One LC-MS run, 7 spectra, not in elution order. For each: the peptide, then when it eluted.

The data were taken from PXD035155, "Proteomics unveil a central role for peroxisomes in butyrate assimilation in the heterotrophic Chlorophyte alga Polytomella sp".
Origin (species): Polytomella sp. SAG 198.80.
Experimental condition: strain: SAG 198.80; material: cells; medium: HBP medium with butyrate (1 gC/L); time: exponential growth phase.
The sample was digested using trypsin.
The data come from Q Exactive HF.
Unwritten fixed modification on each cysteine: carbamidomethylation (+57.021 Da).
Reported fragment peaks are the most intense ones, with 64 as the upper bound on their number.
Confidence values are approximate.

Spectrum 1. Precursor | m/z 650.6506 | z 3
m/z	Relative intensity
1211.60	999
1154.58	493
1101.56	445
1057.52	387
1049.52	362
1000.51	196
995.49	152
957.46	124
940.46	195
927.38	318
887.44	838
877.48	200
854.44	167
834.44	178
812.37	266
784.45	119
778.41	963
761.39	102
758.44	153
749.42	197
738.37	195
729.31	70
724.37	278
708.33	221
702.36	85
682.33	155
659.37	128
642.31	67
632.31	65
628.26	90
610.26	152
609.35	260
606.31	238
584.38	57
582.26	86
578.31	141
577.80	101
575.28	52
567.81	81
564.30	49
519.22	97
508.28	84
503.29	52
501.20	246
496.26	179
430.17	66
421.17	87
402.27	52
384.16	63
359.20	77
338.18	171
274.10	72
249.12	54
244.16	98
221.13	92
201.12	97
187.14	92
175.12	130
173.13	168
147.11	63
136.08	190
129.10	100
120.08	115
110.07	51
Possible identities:
1) YGYANGIGPGLYDIHSPR | 0.90
Peak assignments: 110.07 [immonium H], 136.08 [immonium Y], 175.12 [y1], 338.18 [IHS internal], 359.20 [y3], 384.16 [b3], 496.26 [y4], 577.80 [y10^2], 606.31 [y11^2], 609.35 [y5], 724.37 [y6], 887.44 [y7], 1000.51 [y8], 1057.52 [y9], 1154.58 [y10], 1211.60 [y11]
RT: 30.3 min

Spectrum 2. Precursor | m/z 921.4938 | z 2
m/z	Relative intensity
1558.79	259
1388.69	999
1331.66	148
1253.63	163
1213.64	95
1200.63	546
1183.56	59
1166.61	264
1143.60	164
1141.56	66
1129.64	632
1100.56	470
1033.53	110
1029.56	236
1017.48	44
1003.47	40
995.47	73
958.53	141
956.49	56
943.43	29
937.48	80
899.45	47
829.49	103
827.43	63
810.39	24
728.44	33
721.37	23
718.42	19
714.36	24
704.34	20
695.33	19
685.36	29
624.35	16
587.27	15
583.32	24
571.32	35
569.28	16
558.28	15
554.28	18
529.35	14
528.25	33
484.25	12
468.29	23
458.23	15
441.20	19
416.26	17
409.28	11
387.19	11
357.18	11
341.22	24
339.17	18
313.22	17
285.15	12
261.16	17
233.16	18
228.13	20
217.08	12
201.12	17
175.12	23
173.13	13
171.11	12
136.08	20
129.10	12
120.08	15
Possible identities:
1) GLLGLGMGNAETAQLAVAR | 0.99
Peak assignments: 171.11 [b2], 175.12 [y1], 228.13 [GLG internal], 313.22 [a4], 341.22 [b4], 416.26 [y4], 529.35 [y5], 624.35 [b7-H2O], 728.44 [y7], 827.43 [y17-H2O^2], 829.49 [y8], 958.53 [y9], 1029.56 [y10], 1143.60 [y11], 1200.63 [y12], 1331.66 [y13], 1388.69 [y14], 1558.79 [y16]
RT: 43.7 min

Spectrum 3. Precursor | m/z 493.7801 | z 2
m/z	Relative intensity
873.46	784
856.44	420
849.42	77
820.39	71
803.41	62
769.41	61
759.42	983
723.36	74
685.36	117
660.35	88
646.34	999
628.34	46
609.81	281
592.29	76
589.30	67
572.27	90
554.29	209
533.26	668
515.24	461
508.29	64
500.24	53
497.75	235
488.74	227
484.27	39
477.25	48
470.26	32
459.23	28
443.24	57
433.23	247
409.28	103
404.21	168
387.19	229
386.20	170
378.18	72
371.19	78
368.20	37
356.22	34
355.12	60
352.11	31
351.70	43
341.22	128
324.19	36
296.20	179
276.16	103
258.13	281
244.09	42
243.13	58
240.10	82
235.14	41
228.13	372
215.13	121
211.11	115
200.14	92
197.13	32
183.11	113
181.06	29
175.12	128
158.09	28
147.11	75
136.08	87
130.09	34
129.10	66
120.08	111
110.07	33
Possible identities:
1) LNLLEQEK | 0.99
Peak assignments: 129.10 [y1-H2O], 130.09 [y1-NH3], 147.11 [y1], 200.14 [a2], 211.11 [b2-NH3], 228.13 [b2], 243.13 [LE internal], 258.13 [y4-H2O^2], 276.16 [y2], 324.19 [b3-NH3], 341.22 [b3], 356.22 [LLE internal], 371.19 [LEQ internal], 386.20 [y3-H2O], 387.19 [y3-NH3], 404.21 [y3], 484.27 [LLEQ internal], 500.24 [LEQE internal], 515.24 [y4-H2O], 533.26 [y4], 646.34 [y5], 759.42 [y6], 856.44 [y7-NH3], 873.46 [y7]
RT: 20.1 min

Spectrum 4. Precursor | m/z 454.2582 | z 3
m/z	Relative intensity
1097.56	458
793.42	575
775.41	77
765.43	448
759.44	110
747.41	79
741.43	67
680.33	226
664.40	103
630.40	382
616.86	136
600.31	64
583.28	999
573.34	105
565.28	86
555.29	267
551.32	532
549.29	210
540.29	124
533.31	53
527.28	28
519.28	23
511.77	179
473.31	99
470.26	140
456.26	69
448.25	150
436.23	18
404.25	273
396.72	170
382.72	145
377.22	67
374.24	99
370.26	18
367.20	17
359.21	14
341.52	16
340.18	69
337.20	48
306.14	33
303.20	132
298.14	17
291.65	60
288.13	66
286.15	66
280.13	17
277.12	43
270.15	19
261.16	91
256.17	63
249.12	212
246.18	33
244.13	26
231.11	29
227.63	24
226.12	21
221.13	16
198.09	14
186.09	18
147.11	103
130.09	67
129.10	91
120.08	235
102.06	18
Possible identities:
1) QSVREPLFTGVK | 0.99
Peak assignments: 102.06 [immonium E], 120.08 [immonium F], 129.10 [y1-H2O], 130.09 [y1-NH3], 147.11 [y1], 198.09 [b2-H2O], 221.13 [FT-CO internal], 227.63 [b4-NH3^2], 231.11 [FT-H2O internal], 246.18 [y2], 249.12 [FT internal], 286.15 [RE internal], 288.13 [FTG-H2O internal], 291.65 [b5-H2O^2], 298.14 [b3-NH3], 303.20 [y3], 306.14 [FTG internal], 340.18 [b6-H2O^2], 396.72 [b7-H2O^2], 404.25 [y4], 448.25 [precursor-H2O^3], 470.26 [b8-H2O^2], 533.31 [y5-H2O], 549.29 [b10-H2O^2], 551.32 [y5], 573.34 [y10^2], 583.28 [b5-NH3], 600.31 [b5], 616.86 [y11^2], 664.40 [y6], 680.33 [b6-NH3], 793.42 [b7-NH3], 1097.56 [b10-H2O]
RT: 18.5 min

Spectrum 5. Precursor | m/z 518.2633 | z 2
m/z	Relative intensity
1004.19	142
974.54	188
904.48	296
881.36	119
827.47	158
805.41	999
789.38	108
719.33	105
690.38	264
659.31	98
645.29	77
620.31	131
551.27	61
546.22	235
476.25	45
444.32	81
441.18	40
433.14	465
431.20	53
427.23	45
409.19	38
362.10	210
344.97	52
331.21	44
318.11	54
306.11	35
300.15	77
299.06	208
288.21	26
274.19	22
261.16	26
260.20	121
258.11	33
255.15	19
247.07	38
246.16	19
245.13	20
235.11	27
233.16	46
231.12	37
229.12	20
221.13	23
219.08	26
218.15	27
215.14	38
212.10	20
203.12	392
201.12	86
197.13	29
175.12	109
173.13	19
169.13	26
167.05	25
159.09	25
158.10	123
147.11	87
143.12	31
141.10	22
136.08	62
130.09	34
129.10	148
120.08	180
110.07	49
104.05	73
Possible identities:
1) MVDMDALLK | 0.99
Peak assignments: 104.05 [immonium M], 129.10 [y1-H2O], 130.09 [y1-NH3], 147.11 [y1], 203.12 [a2], 231.12 [b2], 260.20 [y2], 300.15 [DAL internal], 318.11 [MDA internal], 362.10 [DMD internal], 431.20 [MDAL internal], 433.14 [DMDA internal], 444.32 [y4], 690.38 [y6], 805.41 [y7], 904.48 [y8]
RT: 37.4 min

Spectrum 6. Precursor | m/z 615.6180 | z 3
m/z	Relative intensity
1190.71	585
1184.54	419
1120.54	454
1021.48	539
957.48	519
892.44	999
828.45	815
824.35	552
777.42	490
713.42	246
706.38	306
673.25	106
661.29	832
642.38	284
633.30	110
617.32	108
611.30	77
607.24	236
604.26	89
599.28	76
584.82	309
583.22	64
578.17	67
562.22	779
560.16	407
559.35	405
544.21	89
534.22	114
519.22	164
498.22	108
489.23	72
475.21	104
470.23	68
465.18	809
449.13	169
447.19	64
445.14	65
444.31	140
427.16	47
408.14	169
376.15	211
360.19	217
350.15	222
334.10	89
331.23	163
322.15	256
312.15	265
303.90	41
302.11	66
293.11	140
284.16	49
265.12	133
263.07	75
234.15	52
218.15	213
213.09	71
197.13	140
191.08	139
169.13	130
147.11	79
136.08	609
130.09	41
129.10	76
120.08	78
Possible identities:
1) YWDPVYEDAM[+15.9949]DLIAK | 0.99
Peak assignments: 129.10 [y1-H2O], 130.09 [y1-NH3], 136.08 [immonium Y], 147.11 [y1], 169.13 [PV-CO internal], 197.13 [PV internal], 213.09 [DP internal], 218.15 [y2], 263.07 [M[+15.9949]D internal], 265.12 [YE-CO internal], 293.11 [YE internal], 302.11 [WD internal], 312.15 [DPV internal], 322.15 [a2], 331.23 [y3], 334.10 [DAM[+15.9949] internal], 350.15 [b2], 360.19 [PVY internal], 376.15 [M[+15.9949]DL internal], 408.14 [YED internal], 444.31 [y4], 447.19 [AM[+15.9949]DL internal], 449.13 [DAM[+15.9949]D internal], 465.18 [b3], 475.21 [DPVY internal], 489.23 [PVYE internal], 544.21 [b4-H2O], 559.35 [y5], 562.22 [b4], 604.26 [PVYED internal], 633.30 [y11-H2O^2], 642.38 [y6-CH4SO], 661.29 [b5], 706.38 [y6], 713.42 [y7-CH4SO], 777.42 [y7], 824.35 [b6], 828.45 [y8-CH4SO], 892.44 [y8], 957.48 [y9-CH4SO], 1021.48 [y9], 1184.54 [y10]
RT: 48.1 min

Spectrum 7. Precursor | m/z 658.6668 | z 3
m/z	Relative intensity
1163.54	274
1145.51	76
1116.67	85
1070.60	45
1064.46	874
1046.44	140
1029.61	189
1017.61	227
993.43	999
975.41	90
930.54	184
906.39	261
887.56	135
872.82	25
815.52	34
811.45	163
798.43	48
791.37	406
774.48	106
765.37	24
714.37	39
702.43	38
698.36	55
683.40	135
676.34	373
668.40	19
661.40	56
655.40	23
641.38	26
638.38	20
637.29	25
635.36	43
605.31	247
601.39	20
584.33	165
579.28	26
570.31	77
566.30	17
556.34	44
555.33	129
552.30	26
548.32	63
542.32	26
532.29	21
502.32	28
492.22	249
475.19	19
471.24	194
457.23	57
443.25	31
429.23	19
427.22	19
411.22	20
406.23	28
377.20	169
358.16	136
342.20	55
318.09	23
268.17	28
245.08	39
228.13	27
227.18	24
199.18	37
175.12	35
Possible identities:
1) ILDEIVQVASDDAIDMAR | 0.99
Peak assignments: 175.12 [y1], 199.18 [a2], 227.18 [b2], 228.13 [VQ internal], 245.08 [DE internal], 318.09 [SDD internal], 342.20 [b3], 358.16 [LDE internal], 377.20 [y3], 443.25 [a4], 457.23 [DEIV internal], 471.24 [b4], 475.19 [y4-NH3], 492.22 [y4], 556.34 [a5], 584.33 [b5], 605.31 [y5], 637.29 [y12-H2O^2], 655.40 [a6], 676.34 [y6], 683.40 [b6], 791.37 [y7], 811.45 [b7], 906.39 [y8], 975.41 [y9-H2O], 993.43 [y9], 1064.46 [y10], 1145.51 [y11-H2O], 1163.54 [y11]
RT: 55.1 min